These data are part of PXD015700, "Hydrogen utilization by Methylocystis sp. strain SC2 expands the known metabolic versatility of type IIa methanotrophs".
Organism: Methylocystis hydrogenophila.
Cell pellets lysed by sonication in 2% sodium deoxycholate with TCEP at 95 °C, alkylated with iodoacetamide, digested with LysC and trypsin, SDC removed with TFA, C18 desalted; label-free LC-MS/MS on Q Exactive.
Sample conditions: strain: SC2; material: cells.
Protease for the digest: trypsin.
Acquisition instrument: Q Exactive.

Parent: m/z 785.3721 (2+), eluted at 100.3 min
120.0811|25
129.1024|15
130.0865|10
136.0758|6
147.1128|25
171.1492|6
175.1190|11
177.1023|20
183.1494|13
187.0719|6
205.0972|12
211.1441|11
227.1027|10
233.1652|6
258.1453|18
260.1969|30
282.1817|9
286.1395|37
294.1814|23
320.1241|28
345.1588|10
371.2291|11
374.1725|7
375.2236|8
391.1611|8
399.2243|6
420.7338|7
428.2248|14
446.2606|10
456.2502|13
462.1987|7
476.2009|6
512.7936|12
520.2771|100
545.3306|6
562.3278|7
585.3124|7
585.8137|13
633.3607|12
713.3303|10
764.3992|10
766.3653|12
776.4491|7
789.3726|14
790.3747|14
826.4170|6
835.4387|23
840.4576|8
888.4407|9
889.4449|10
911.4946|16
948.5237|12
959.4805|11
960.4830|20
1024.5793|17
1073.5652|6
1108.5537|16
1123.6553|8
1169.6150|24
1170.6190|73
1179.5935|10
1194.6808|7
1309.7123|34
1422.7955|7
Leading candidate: GFDAAC(cam)LAMIPEFK
Est. probability: 0.99
Mass error: -4.5 ppm | Share of listed intensity explained: 39% | Bond coverage: 11 of 13 | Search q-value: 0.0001 | Precursor neutral mass: 1568.730 Da
Fragment assignments:
* 120.08 = F immonium
* 129.10 = y1-H2O
* 130.09 = y1-NH3
* 147.11 = y1
* 177.10 = a2
* 205.10 = b2
* 294.18 = y2
* 320.12 = b3
* 345.16 = internal-AC(cam)L
* 374.17 = internal-PEF
* 391.16 = b4
* 462.20 = b5
* 476.20 = internal-C(cam)LAM
* 520.28 = y4
* 633.36 = y5
* 764.40 = y6
* 835.44 = y7
* 948.52 = y8
* 1108.55 = y9
* 1179.59 = y10
Probable co-eluting peptide: RGVDLAVEAIVADLK, 2+, precursor 784.95. Ions: y2 260.20, y3 375.22, b4 428.22, y4 446.26, y5 545.33, b8 840.46, b9 911.49, b10 1024.58, b11 1123.66, b12 1194.68, b13 1309.71, b14 1422.80